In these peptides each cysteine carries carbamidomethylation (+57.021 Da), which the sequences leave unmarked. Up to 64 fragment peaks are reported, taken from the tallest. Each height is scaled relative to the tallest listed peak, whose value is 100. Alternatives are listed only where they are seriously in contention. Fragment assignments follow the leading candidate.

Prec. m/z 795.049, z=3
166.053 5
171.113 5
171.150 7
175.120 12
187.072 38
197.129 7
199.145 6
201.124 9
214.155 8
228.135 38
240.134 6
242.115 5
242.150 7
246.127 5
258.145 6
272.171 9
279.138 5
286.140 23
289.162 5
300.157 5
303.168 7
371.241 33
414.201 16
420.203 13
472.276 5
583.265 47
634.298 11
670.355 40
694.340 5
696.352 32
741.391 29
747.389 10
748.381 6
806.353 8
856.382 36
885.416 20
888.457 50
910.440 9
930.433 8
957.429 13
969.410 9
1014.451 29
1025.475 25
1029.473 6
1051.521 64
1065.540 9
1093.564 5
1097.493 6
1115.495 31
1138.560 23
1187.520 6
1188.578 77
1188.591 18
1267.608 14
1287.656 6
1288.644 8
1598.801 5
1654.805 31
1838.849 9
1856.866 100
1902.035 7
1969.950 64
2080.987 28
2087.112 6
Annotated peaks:
y1: 175.120
b2: 187.072
int VP: 197.129
int IS: 201.124
int QI-CO: 214.155
int VQ: 228.135
int QI: 242.150
a3: 258.145
y2: 272.171
b3: 286.140
y3: 371.241
b4: 414.201
y6: 670.355
y7: 741.391
y15^2: 885.416
y8: 888.457
y9: 1051.521
y10: 1188.578
y11: 1287.656
y14: 1654.805
y16-H2O: 1838.849
y16: 1856.866
y17: 1969.950
y18-NH3: 2080.987
Hits:
1. GEVQISN(deam)GYFVHYFAPSDVPR - 0.95
Modifications: deamidation on N7; Explained intensity: 61%; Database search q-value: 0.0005; Source protein: Uncharacterized protein isoform X1 (itih3b.2, A0A8M6Z906); Location: 249-269; Taxon: Danio rerio; Precursor neutral mass: 2382.125 Da

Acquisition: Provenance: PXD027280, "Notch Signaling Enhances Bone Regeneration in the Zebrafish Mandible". The sample was taken from Danio rerio. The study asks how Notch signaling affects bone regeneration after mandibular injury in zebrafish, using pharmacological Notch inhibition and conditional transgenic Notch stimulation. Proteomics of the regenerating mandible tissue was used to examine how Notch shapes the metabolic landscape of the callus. Sample conditions: material: regenerating mandible tissue. Digestion enzyme: trypsin. Acquisition instrument: Q Exactive HF. Peaks come from MaxQuant's processed lists, in which most multiply charged fragments are given as 1+.